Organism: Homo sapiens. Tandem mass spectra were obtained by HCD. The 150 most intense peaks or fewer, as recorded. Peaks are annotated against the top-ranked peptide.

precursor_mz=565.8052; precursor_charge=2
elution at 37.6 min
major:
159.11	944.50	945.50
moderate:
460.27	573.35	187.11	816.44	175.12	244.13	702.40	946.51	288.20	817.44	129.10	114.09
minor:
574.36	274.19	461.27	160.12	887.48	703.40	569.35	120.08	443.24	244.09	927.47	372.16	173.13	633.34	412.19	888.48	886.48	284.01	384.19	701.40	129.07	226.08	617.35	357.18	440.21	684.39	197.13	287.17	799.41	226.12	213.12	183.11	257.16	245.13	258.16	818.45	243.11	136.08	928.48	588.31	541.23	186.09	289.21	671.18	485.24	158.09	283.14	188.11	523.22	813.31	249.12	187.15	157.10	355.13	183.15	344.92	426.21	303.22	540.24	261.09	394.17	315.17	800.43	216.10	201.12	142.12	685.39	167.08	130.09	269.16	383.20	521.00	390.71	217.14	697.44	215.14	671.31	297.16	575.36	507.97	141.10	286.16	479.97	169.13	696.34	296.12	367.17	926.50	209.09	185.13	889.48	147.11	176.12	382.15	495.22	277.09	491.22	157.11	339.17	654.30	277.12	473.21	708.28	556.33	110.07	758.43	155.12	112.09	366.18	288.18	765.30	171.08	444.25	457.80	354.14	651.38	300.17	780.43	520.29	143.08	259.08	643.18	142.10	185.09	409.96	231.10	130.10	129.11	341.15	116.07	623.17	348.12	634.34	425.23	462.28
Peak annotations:
- 159.11: a2
- 944.50: y8
- 945.50: y8 iso1
- 460.27: y3
- 573.35: y4
- 187.11: b2
- 816.44: y6
- 175.12: y1
- 244.13: b3
- 702.40: y5
- 946.51: y8 iso2
- 817.44: y6 iso1
- 129.10: internal VG-28
- 574.36: y4 iso1
- 274.19: y2
- 461.27: y3 iso1
- 160.12: a2 iso1
- 887.48: y7
- 703.40: y5 iso1
- 443.24: y3-17
- 244.09: internal NE
- 927.47: y8-17
- 372.16: internal GANE
- 412.19: b5-17
- 888.48: y7 iso1
- 129.07: internal GA
- 226.08: internal NE-18
- 357.18: internal NEI
- 684.39: y5-18
- 287.17: a4
- 799.41: y6-17
- 226.12: b3-18
- 257.16: y2-17
- 245.13: b3 iso1
- 258.16: internal WV-28
- 818.45: y6 iso2
- 243.11: internal GAN
- 928.48: y8-17 iso1
- 541.23: b6-17
- 186.09: internal AN
- 158.09: y1-17
- 188.11: b2 iso1
- 157.10: internal VG
- 540.24: b6-18
- 315.17: b4
- 216.10: internal NE-28
- 685.39: y5-18 iso1
- 297.16: b4-18
- 575.36: y4 iso2
- 286.16: internal WV
- 889.48: y7 iso2
- 176.12: y1 iso1
- 157.11: y1-18
- 339.17: internal NEI-18
- 556.33: y4-17
- 112.09: imm(R-17)
- 288.18: a4 iso1
- 444.25: y3-17 iso1
- 300.17: internal IW
- 129.11: imm(R)
- 462.28: y3 iso2
Assignment: SVGANEIWVR
Posterior probability: 99%
Calculated mass: 1129.5880 Da
Explained intensity: 81%
Neutral mass: 1129.596 Da
Stretches of unproven order: S1-V2